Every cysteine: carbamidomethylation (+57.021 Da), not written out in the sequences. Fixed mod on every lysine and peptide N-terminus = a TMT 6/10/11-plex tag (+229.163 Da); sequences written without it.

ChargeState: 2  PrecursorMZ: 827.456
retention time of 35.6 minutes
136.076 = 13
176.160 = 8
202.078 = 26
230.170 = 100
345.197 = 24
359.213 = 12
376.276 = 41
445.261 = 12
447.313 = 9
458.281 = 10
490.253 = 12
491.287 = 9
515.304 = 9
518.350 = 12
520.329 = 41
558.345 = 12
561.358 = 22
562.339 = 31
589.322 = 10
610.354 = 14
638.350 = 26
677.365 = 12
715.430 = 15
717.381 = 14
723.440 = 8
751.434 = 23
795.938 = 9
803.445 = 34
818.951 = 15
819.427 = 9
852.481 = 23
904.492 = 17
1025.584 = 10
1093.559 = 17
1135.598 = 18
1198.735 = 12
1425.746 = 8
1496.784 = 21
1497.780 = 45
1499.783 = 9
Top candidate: EMVQLFDGEK - 0.90
Mods: only the fixed ones | Bonds covered: 7 of 9 | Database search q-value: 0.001 | Source protein: DUF4292 domain-containing protein (EU348_05575, A0A411DJZ7) | Location: 96-105 | Measured neutral mass: 1652.897 Da
Identified fragments: 376.276 [y_1], 562.339 [y_3], 677.365 [y_4], 359.213 [b_1], 490.253 [b_2], 589.322 [b_3], 717.381 [b_4], 230.170 [intact tag]

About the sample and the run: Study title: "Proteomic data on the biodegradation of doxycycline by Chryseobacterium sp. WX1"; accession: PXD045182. Sample from Chryseobacterium sp. P567. The sample: strain: WX1; material: cells; time: 24 h; medium: doxycycline degradation medium. The peptides come from proteins digested with trypsin. MS instrument: Orbitrap Exploris 480 | fragmentation: HCD.